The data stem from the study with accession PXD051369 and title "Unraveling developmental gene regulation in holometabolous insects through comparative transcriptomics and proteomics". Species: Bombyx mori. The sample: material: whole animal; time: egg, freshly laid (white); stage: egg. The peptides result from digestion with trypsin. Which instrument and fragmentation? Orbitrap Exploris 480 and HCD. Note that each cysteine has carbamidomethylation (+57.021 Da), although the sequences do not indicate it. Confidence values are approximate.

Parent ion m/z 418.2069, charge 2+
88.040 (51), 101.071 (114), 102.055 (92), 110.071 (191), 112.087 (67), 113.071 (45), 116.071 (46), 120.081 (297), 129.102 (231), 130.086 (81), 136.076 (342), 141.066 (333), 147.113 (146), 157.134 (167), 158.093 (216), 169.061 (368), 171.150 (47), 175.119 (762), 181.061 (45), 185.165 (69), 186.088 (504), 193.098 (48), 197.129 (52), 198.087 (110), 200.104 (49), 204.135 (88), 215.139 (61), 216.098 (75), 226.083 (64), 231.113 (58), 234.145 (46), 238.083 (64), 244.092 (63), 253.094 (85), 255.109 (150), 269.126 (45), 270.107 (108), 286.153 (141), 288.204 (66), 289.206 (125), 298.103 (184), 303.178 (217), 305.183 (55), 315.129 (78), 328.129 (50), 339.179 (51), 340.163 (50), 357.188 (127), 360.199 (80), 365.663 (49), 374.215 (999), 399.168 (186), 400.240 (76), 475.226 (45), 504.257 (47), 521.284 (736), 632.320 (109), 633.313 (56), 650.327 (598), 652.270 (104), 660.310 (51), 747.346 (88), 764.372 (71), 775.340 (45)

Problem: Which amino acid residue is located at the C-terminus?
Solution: Arginine [R].

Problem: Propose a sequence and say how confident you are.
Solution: {"ANEFAQR": "99%"}

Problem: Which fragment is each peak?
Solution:
* 374.215 = y3
* 175.119 = y1
* 521.284 = y4
* 650.327 = y5
* 186.088 = b2
* 169.061 = b2-17
* 120.081 = imm F
* 303.178 = y2
* 158.093 = a2
* 298.103 = b3-17
* 286.153 = y2-17
* 357.188 = y3-17
* 101.071 = imm Q
* 632.320 = y5-18
* 102.055 = imm E
* 747.346 = y6-17
* 315.129 = b3
* 216.098 = internal NE-28
* 764.372 = y6
* 112.087 = imm R-17
* 226.083 = internal NE-18
* 244.092 = internal NE
* 200.104 = internal AQ
* 504.257 = y4-17

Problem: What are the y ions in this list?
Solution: y1, y2, y3, y4, y5 and y6.

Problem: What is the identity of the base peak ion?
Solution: The m/z 374.215 peak is y3, meaning the last 3 residues (AQR), charge 1+.

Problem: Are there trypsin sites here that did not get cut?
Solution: Missed sites: 0.

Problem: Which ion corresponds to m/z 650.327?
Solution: m/z 650.327 corresponds to y5, i.e. the last 5 residues (EFAQR), charge 1+.